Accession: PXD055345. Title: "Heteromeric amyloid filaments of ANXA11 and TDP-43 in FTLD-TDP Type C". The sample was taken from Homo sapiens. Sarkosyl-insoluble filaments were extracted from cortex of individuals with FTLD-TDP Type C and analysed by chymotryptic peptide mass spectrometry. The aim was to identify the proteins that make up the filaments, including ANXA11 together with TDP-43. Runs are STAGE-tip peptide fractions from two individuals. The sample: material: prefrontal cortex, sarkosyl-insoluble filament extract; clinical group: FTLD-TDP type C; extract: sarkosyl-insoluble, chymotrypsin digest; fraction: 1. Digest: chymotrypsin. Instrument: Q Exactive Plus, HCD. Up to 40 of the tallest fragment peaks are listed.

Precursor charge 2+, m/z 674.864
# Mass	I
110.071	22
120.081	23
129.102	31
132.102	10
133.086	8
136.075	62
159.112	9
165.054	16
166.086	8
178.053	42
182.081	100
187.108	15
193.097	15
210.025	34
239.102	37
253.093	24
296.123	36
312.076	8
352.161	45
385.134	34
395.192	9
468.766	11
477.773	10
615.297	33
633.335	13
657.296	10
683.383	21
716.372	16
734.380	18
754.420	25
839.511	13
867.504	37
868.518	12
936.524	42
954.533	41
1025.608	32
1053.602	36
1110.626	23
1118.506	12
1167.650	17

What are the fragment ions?
- 182.081: y1 +Y
- 239.102: y2 +G
- 296.123: y3 +G
- 395.192: y4 +V
- 683.383: b6
- 754.420: b7 +A
- 867.504: b8 +L
- 954.533: b9 +S
- 477.773: b9^2
- 1053.602: b10 +V
- 1110.626: b11 +G
- 1167.650: b12 +G
- 936.524: b9-H2O
- 468.766: b9-H2O^2
- 839.511: a8
- 1025.608: a10
- 159.112: internal SV-CO
- 187.108: internal SV
- 136.075: Y immonium

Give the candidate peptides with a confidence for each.
1. LRLQGDALSVGGY (prob. 99%)

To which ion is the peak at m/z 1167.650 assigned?
m/z 1167.650 is labelled b12, which refers to the first 12 residues (LRLQGDALSVGG), charge 1+.